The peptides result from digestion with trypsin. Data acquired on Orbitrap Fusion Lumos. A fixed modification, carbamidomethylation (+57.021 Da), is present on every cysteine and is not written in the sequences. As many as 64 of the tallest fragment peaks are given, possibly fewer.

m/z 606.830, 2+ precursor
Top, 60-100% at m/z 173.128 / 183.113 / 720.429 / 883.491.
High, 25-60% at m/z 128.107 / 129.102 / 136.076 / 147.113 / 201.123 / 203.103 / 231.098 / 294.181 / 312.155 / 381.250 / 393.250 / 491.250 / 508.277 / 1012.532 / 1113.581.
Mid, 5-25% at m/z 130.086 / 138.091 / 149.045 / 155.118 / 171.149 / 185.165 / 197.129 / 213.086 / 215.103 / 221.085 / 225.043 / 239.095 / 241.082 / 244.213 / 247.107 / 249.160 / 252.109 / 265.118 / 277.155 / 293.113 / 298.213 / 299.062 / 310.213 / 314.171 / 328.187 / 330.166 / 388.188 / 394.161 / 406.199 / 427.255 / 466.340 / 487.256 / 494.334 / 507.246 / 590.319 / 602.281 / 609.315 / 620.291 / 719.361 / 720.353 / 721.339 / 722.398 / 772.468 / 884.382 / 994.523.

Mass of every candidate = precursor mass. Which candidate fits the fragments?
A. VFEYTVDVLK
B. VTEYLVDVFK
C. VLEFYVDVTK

B, that is, VTEYLVDVFK. b and y ions matched to peaks: 2 for A, 10 for B and 2 for C.

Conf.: very high, 99%
Annotation:
129.102: y1-H2O+
130.086: y1-NH3+
136.076: imm. Y
147.113: y1+
173.128: a2+
183.113: b2-H2O+
201.123: b2+
203.103: int. TE-CO
213.086: int. TE-H2O
215.103: int. VD
231.098: int. TE
265.118: int. EY-CO
277.155: y2-NH3+
293.113: int. EY
294.181: y2+
312.155: b3-H2O+
314.171: int. VDV
328.187: int. LVD
330.166: b3+
388.188: int. EYL-H2O
393.250: y3+
394.161: int. TEY
406.199: int. EYL
427.255: int. LVDV
491.250: y4-NH3+
507.246: int. TEYL
508.277: y4+
590.319: y5-NH3+
720.429: y6+
883.491: y7+
994.523: y8-H2O+
1012.532: y8+
1113.581: y9+